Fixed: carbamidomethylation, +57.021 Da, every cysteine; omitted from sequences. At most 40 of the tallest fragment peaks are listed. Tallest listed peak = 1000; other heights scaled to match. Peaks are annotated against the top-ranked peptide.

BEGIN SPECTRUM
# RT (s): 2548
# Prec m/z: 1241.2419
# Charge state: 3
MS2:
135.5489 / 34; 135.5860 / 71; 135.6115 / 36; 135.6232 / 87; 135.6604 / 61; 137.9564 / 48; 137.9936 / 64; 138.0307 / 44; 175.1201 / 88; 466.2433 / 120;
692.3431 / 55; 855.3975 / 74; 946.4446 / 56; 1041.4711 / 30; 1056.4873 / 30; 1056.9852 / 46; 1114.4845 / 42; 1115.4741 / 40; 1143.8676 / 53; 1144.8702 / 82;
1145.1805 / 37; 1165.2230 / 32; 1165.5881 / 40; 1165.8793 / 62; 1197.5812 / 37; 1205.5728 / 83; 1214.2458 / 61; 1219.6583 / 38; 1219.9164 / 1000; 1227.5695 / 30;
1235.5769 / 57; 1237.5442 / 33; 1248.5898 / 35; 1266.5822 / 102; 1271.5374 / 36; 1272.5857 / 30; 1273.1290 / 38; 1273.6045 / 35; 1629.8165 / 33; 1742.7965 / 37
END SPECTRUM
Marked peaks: 175.1201 is y1, 466.2433 is y3, 692.3431 is y5, 855.3975 is y6, 1041.4711 is y8, 1114.4845 is b10, 1219.9164 is precursor-CH4SO+++, 1235.5769 is precursor-NH3+++, 1266.5822 is y10
Putative peptide: VEGGTWAVYERPNFAGYM[+15.9949]YILPQGEYPEYQR, carrying a sodium ion in place of a proton (+21.982 Da) at an undetermined site (prob. 35%)

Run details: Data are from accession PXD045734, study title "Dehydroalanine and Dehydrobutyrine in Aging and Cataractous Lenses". The origin of the sample is Homo sapiens. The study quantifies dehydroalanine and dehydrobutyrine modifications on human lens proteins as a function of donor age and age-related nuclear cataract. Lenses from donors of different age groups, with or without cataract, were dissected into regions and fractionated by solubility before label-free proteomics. Experimental condition: material: lens fiber cells; extract: urea-insoluble fraction. Peptides were generated by digestion with trypsin. Acquisition: HCD on Q Exactive.